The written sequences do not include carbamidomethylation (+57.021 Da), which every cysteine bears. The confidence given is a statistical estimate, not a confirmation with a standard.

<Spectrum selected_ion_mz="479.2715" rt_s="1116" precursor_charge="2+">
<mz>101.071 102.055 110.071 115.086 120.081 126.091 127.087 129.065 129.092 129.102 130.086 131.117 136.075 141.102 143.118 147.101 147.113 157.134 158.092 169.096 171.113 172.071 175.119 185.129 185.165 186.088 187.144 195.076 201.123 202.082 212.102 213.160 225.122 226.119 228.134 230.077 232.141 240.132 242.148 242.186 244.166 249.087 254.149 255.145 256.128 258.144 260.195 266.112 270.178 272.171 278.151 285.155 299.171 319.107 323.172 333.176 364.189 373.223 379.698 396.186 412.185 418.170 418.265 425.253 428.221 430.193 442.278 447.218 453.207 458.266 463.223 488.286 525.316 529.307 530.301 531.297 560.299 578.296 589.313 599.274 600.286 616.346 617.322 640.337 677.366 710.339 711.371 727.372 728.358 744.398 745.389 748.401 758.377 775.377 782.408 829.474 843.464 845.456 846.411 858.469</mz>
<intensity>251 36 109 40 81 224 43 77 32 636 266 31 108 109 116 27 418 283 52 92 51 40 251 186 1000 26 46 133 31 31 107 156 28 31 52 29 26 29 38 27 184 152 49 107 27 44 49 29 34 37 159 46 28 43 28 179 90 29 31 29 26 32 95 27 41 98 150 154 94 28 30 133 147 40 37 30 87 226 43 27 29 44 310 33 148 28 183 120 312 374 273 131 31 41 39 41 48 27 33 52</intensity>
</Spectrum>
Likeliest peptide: VLQGLNGEK
Reliability: confident, 99%
Modified residues: none
Formula: C41H72N12O14
Calculated mass: 956.5291 Da
Precursor error: -0.7 ppm
Bond coverage: 7 of 8
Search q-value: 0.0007
Protein's organism: Phaeodactylum tricornutum
Order taken from the database: G7-E8
Fragment assignments: 147.113 [y(1)] | 333.176 [y(3)] | 447.218 [y(4)] | 560.299 [y(5)] | 617.322 [y(6)] | 745.389 [y(7)] | 858.469 [y(8)] | 213.160 [b(2)] | 129.102 [y(1)-H2O] | 130.086 [y(1)-NH3] | 258.144 [y(2)-H2O] | 430.193 [y(4)-NH3] | 727.372 [y(7)-H2O] | 728.358 [y(7)-NH3] | 364.189 [y(7)-H2O 2+] | 185.165 [a(2)] | 285.155 [int(GLN)] | 299.171 [int(LQG)] | 101.071 [Q immonium] | 102.055 [E immonium]

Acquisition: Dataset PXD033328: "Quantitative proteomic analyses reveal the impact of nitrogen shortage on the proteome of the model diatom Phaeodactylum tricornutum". Source species: Phaeodactylum tricornutum. Sample conditions: strain: Pt1 CCMP2561; material: cells; time: 7 days. Digestion was done with trypsin. Spectra were recorded on Q Exactive HF using HCD fragmentation.